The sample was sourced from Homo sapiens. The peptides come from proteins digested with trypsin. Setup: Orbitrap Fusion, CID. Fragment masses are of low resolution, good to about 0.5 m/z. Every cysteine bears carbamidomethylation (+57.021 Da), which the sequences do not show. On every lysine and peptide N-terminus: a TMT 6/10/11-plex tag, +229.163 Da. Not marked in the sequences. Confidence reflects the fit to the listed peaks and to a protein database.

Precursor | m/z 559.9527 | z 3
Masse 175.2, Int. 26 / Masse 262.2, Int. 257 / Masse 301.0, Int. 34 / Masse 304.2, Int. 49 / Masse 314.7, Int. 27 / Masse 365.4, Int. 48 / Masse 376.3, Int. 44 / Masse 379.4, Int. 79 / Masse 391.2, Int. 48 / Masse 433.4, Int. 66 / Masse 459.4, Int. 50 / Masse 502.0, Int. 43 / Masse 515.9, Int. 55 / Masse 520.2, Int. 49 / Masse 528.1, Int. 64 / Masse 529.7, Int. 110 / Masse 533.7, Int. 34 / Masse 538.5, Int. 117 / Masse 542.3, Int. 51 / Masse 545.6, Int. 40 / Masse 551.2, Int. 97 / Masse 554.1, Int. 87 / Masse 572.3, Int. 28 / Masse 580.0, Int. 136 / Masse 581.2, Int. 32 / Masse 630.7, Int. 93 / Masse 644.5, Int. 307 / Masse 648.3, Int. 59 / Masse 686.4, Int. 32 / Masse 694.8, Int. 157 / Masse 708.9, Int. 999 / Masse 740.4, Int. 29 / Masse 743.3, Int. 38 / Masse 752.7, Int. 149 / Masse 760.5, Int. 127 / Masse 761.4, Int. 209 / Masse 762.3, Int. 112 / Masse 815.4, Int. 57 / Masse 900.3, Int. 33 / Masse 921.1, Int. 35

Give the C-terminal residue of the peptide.
R, arginine.

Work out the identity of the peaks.
| m/z | ion |
|---|---|
| 175.2 | y1 +R |
| 262.2 | y2 +S |
| 391.2 | y3 +E |
| 520.2 | y4 +E |
| 648.3 | y5 +Q |
| 761.4 | y6 +L |
| 314.7 | b3++ +LRE |
| 379.4 | b4++ +E |
| 459.4 | b5++ +C |
| 515.9 | b6++ +L |
| 580.0 | b7++ +Q |
| 644.5 | b8++ +E |
| 708.9 | b9++ +E |
| 752.7 | b10++ +S |
| 581.2 | y9-H2O++ |
| 740.4 | b4-NH3 |
| 554.1 | precursor-H2O+++ |
| 762.3 | y6 isotope |

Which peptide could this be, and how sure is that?
LREECLQEESR - confident, 99%

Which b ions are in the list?
b3, b4, b5, b6, b7, b8, b9 and b10.

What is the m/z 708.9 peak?
The ion b9++ accounts for m/z 708.9: the first 9 residues (LREECLQEE), charge 2+.

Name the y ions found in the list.
y1, y2, y3, y4, y5 and y6.